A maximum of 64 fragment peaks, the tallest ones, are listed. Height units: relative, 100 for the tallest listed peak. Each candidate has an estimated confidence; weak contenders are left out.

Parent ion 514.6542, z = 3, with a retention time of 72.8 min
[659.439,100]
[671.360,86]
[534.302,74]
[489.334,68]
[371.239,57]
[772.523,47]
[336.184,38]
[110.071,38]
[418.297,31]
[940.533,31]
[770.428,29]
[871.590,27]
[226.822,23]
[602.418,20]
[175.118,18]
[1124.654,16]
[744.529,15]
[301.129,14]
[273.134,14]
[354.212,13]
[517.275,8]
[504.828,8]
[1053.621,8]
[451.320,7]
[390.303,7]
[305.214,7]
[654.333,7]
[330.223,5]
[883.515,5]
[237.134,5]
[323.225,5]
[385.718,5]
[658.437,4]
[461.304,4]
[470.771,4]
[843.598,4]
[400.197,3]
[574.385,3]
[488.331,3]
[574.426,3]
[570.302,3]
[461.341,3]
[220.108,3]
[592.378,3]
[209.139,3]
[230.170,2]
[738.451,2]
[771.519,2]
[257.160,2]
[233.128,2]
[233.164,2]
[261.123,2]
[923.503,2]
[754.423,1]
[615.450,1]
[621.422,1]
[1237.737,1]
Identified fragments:
175.118,y1 +R
371.239,y3 +PV
534.302,y4 +Y
671.360,y5 +H
336.184,y5^2
770.428,y6 +V
385.718,y6^2
883.515,y7 +L
940.533,y8 +G
470.771,y8^2
1053.621,y9 +I
1124.654,y10 +A
418.297,b1 +[TMTpro]-L
489.334,b2 +A
602.418,b3 +I
659.439,b4 +G
772.523,b5 +L
871.590,b6 +V
504.828,b7^2 +H
257.160,y2-NH3
354.212,y3-NH3
517.275,y4-NH3
654.333,y5-NH3
923.503,y8-NH3
390.303,a1
461.341,a2
574.426,a3
744.529,a5
843.598,a6
209.139,internal VH-CO
233.128,internal YP-CO
237.134,internal VH
261.123,internal YP
273.134,internal HY-CO
301.129,internal HY
400.197,internal VHY
110.071,imm(H)
305.214,intact tag
Candidate: [TMTpro]-LAIGLVHYPVR (99%)
Modifications: a TMTpro tag on the N-terminus
Mass error: -0.4 ppm
Intensity explained: 91%
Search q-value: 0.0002
Species: Bdellovibrio bacteriovorus

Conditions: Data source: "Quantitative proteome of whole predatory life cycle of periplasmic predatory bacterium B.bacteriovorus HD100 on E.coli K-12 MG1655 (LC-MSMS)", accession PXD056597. Sample organism: Bdellovibrio bacteriovorus HD100. Experimental condition: strain: HD100 and K-12 MG1655; material: cell pellet; genotype: wild type; medium: Ca/HEPES buffer. Enzymatic digestion was performed using trypsin. Instrument = Orbitrap Fusion Lumos.